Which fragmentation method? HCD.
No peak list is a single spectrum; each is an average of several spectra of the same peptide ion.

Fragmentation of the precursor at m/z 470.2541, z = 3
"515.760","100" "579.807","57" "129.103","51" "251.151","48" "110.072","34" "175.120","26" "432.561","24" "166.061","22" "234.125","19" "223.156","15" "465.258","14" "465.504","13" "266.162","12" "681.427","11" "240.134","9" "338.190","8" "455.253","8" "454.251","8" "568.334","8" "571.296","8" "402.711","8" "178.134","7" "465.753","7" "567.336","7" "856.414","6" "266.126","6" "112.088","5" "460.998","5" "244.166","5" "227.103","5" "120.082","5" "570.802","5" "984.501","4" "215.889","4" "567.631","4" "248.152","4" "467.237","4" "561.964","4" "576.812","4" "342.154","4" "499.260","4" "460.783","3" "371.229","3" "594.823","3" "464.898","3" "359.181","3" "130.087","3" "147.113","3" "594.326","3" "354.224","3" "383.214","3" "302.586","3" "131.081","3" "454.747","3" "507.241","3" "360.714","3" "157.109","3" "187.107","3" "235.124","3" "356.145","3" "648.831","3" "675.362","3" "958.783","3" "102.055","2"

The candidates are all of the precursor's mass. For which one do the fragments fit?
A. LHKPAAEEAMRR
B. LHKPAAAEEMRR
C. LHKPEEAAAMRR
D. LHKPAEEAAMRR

C, i.e. LHKPEEAAAMRR.

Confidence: 0.99
Ions assigned: 102.06 -> E immonium | 110.07 -> H immonium | 112.09 -> R-NH3 immonium | 157.11 -> y1-H2O | 175.12 -> y1 | 223.16 -> a2 | 227.10 -> PE internal | 251.15 -> b2 | 266.16 -> HK internal | 338.19 -> y6^2 | 356.15 -> PEE internal | 359.18 -> b6-NH3^2 | 402.71 -> y7^2 | 432.56 -> y11^3 | 467.24 -> y8^2 | 507.24 -> y9-NH3^2 | 515.76 -> y9^2 | 570.80 -> y10-H2O^2 | 571.30 -> y10-NH3^2 | 579.81 -> y10^2